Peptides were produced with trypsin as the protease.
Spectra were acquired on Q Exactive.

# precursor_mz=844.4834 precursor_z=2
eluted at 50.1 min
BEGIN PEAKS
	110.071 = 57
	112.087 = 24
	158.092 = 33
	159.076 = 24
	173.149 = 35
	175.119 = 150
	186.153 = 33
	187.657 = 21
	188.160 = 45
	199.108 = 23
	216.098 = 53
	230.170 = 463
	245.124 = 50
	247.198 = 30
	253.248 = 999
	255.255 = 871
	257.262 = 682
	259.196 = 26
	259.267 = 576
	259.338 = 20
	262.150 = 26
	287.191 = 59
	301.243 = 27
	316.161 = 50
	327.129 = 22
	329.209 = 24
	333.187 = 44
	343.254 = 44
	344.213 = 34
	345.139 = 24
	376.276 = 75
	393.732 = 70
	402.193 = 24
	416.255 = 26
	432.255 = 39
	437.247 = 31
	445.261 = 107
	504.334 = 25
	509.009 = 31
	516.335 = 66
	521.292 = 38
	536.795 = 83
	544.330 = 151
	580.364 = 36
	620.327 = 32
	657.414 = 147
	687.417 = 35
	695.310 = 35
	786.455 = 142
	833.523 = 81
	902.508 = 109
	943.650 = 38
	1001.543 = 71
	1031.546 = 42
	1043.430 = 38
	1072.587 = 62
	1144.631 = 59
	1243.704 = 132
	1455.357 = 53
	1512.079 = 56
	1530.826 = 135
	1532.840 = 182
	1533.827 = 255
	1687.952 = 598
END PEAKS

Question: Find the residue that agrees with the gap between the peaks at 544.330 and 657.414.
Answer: It works out to 113.084, which fits leucine or isoleucine (L/I) (residue mass 113.084).

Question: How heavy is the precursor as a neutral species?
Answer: 1686.952 Da, i.e. (m/z − 1.00728) × 2.

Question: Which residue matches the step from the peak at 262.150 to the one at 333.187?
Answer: Subtraction gives 71.037, which matches the residue mass of alanine (A) (71.037).

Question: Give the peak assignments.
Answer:
y1 +R: 175.119
y2 +S: 262.150
y3 +A: 333.187
y4 +V: 432.255
y7 +AAL: 687.417
y9 +SQ: 902.508
y10 +E: 1031.546
y11 +L: 1144.631
y12 +V: 1243.704
b1 +(tmt)-G: 287.191
b2 +G: 344.213
b3 +T: 445.261
b4 +V: 544.330
b5 +L: 657.414
b6 +E: 786.455
b8 +SQ: 1001.543
b9 +A: 1072.587
y1-NH3: 158.092
y2-NH3: 245.124
y3-NH3: 316.161
a1: 259.196
a4: 516.335
prec: 1687.952
internal ESQ-H2O: 327.129
internal ESQ: 345.139
imm(R-NH3): 112.087
whole tag: 230.170

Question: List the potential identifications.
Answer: (tmt)-GGTVLESQAALVASR, probability 99%

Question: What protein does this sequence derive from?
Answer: ATP phosphoribosyltransferase (KIW84_015875, A0A9D5H1A3, Pisum sativum), residues 321 to 335.

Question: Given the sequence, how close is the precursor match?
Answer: With a calculated m/z of 844.4806, the error comes to +3.3 ppm.

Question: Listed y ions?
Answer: y1, y2, y3, y4, y7, y9, y10, y11 and y12.

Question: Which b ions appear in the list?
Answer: b1, b2, b3, b4, b5, b6, b8 and b9.